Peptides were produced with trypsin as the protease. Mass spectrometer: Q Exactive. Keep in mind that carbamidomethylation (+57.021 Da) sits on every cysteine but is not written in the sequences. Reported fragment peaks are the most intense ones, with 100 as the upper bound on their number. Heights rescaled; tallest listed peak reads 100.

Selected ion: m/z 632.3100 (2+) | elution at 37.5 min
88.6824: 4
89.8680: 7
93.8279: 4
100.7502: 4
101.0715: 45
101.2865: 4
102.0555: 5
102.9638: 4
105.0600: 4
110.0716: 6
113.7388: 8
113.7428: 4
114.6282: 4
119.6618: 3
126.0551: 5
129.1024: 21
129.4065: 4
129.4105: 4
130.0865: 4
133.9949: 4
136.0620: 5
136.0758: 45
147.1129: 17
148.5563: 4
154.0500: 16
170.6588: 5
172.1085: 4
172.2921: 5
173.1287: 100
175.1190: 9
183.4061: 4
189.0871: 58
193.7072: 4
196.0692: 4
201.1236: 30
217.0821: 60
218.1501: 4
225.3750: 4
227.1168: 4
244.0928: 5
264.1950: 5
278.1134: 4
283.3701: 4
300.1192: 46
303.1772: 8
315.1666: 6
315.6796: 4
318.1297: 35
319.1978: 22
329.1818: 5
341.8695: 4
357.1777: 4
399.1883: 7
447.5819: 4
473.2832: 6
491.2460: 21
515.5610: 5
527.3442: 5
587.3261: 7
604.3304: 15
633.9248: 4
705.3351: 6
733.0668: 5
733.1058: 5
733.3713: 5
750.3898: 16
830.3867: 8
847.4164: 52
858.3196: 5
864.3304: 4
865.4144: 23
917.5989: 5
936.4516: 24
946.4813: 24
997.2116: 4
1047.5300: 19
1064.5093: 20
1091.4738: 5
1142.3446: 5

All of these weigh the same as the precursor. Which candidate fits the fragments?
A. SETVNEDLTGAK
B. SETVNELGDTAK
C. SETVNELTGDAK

B = SETVNELGDTAK.

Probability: 99%
What each peak is: 147.1129 = y1, 218.1501 = y2, 319.1978 = y3, 491.2460 = y5, 604.3304 = y6, 733.3713 = y7, 847.4164 = y8, 946.4813 = y9, 1047.5300 = y10, 217.0821 = b2, 318.1297 = b3, 830.3867 = b8, 129.1024 = y1-H2O, 130.0865 = y1-NH3, 201.1236 = y2-NH3, 300.1192 = b3-H2O, 399.1883 = b4-H2O, 189.0871 = a2, 244.0928 = int(NE), 315.1666 = int(TVN), 357.1777 = int(NEL), 102.0555 = E immonium